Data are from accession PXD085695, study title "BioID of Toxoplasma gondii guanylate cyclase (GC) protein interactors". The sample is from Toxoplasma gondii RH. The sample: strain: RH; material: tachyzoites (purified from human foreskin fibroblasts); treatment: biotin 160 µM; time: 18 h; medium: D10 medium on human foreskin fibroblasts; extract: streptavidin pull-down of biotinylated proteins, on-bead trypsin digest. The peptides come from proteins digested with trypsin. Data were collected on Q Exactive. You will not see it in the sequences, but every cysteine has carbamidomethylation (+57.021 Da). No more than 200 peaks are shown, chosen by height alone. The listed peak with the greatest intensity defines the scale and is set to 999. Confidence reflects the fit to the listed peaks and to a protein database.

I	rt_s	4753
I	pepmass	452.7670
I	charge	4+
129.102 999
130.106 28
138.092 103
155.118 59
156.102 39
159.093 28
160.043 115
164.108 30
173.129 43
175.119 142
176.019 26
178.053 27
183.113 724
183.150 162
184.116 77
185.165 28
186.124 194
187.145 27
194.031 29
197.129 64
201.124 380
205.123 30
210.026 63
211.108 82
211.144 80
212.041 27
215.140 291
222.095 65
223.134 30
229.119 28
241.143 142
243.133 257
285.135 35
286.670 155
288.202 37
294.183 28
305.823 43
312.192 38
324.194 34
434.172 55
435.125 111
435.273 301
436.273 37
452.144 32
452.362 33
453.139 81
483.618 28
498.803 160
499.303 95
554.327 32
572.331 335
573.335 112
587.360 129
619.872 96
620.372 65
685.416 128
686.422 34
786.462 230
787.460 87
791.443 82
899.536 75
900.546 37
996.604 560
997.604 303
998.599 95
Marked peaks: 175.119 y1, 288.202 y2, 435.273 y3, 572.331 y4, 286.670 y4++, 685.416 y5, 786.462 y6, 899.536 y7, 996.604 y8, 498.803 y8++, 619.872 y11++, 229.119 b2, 211.108 b2-H2O, 324.194 b3-H2O, 201.124 a2, 294.183 internal PLT-H2O, 312.192 internal PLT, 436.273 y3 isotope, 499.303 y8++ isotope, 573.335 y4 isotope, 620.372 y11++ isotope, 686.422 y5 isotope, 787.460 y6 isotope, 900.546 y7 isotope, 997.604 y8 isotope, 998.599 y8 2nd isotope
Best match: EVLEVGGKPLTIHFLR
Chance of being right: 0.99
PTMs: none
Formula: C84H138N22O22
Share of listed intensity explained: 45%
Bond coverage: 10 of 15
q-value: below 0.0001
Observed mass: 1807.039 Da